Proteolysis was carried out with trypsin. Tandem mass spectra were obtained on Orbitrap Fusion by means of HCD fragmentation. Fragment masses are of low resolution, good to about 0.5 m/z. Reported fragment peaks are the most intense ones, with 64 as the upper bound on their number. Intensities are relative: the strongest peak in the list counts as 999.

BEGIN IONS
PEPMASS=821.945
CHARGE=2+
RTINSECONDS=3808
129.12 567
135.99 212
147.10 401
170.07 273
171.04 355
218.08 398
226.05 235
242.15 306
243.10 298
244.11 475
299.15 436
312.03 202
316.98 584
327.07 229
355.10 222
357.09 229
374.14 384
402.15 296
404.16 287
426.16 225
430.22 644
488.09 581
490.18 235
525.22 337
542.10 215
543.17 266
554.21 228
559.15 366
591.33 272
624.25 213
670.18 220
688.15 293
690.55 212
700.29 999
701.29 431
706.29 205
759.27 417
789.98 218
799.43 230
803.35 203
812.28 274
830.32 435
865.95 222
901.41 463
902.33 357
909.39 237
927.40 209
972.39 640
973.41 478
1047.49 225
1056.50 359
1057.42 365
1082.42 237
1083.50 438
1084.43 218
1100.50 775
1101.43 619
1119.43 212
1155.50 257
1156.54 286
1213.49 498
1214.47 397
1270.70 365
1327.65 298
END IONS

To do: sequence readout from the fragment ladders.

The 2+ precursor ion, m/z 821.945, has neutral mass 1641.875 Da.

Start at 19.018 (water plus a proton) and follow the y series from the C-terminus:
y1 147.10: +128.08 = K/Q
y3 374.14: +227.04 = a mass that would fit A + R, or K/Q + V, or L/I + N
y4 488.09: +113.95 = N
y5 559.15: +71.06 = A
y6 688.15: +129.00 = E
y7 759.27: +71.12 = A
y8 830.32: +71.05 = A
y9 901.41: +71.09 = A
y10 972.39: +70.98 = A
y11 1100.50: +128.11 = K/Q
y12 1213.49: +112.99 = L/I
What is left from the last y ion to MH+: 429.39 = a gap, not read here

b series, N-terminal residue first, counted from a proton (1.007):
b ion 316.98: +315.97 = a gap, not read here
b ion 430.22: +113.24 = L/I
b ion 543.17: +112.95 = L/I
b ion 1155.50: +612.33 = a gap, not read here

Result: <315.97>LL(K/Q)AAAAEAN<227.04>(K/Q), incomplete where a mass is shown. I and L are not distinguished.

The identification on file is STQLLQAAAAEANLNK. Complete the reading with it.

315.97 = STQ (calculated 316.138)
227.04 = LN (calculated 227.127)
Total: 1641.869 Da calculated, 1641.875 Da from the precursor.

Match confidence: confident, 99%
Explained peaks: y1 = 147.10; b2-H2O = 171.04; b3 = 316.98; y3-NH3 = 357.09; y3 = 374.14; a4 = 402.15; b4 = 430.22; y4 = 488.09; b5-H2O = 525.22; b5 = 543.17; y5 = 559.15; y6-H2O = 670.18; y6 = 688.15; y7 = 759.27; y8-H2O = 812.28; y8 = 830.32; y9 = 901.41; a10 = 927.40; y10 = 972.39; y10 isotope = 973.41; y11-H2O = 1082.42; y11 = 1100.50; y11 isotope = 1101.43; b12 = 1155.50; y12 = 1213.49; y12 isotope = 1214.47